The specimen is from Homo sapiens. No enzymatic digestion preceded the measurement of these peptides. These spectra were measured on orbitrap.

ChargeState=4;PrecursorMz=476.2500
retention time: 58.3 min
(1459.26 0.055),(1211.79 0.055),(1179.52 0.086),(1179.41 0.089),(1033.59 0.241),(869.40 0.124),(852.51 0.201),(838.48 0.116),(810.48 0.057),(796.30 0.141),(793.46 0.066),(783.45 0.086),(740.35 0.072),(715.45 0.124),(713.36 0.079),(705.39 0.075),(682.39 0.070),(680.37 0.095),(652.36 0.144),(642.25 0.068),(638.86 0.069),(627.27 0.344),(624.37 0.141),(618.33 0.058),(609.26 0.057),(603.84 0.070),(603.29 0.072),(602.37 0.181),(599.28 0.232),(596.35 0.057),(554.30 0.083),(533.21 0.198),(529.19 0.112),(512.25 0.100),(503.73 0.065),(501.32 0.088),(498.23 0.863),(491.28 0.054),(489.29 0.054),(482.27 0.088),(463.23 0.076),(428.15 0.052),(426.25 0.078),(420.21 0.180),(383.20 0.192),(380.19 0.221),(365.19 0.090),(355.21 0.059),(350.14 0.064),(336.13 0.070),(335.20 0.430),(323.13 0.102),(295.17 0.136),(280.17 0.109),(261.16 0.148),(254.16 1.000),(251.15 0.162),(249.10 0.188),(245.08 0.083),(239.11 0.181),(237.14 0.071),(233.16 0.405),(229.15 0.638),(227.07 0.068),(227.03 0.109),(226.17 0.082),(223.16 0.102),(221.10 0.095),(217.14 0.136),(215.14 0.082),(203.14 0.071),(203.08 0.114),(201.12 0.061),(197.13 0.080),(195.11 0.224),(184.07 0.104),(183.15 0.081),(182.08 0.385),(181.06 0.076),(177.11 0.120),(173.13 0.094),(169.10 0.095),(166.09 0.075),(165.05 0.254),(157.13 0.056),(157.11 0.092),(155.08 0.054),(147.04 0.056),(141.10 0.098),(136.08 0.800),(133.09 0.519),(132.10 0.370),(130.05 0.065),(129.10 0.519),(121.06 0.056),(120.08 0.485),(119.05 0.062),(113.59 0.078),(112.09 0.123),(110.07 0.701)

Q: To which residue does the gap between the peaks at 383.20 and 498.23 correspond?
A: A difference of 115.03 is observed; it matches aspartate (D), residue mass 115.03.

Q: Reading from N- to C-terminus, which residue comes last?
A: Tyrosine, symbol Y.

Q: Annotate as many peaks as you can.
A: 110.07 (imm(H)), 112.09 (imm(R-NH3)), 136.08 (imm(Y)), 182.08 (y(1)), 226.17 (a(2)), 237.14 (b(2)-NH3), 254.16 (b(2)), 295.17 (y(2)), 355.21 (a(3)), 365.19 (b(3)-H2O), 380.19 (int. LEH), 383.20 (b(3)), 489.29 (int. TKKM), 498.23 (b(4)), 501.32 (int. KKML), 503.73 (b(8)^2), 554.30 (y(4)), 599.28 (a(5)), 609.26 (b(5)-H2O), 627.27 (b(5)), 682.39 (y(5)), 740.35 (b(6)), 783.45 (y(6)), 869.40 (b(7)), 1033.59 (y(8))

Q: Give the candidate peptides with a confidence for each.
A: RPEDELEHLTKKMLY
ID confidence: confident

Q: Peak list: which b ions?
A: b2, b3, b4, b5, b6, b7 and b8.

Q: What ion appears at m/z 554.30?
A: The peak at m/z 554.30 is y(4): the last 4 residues (KMLY), charge 1+.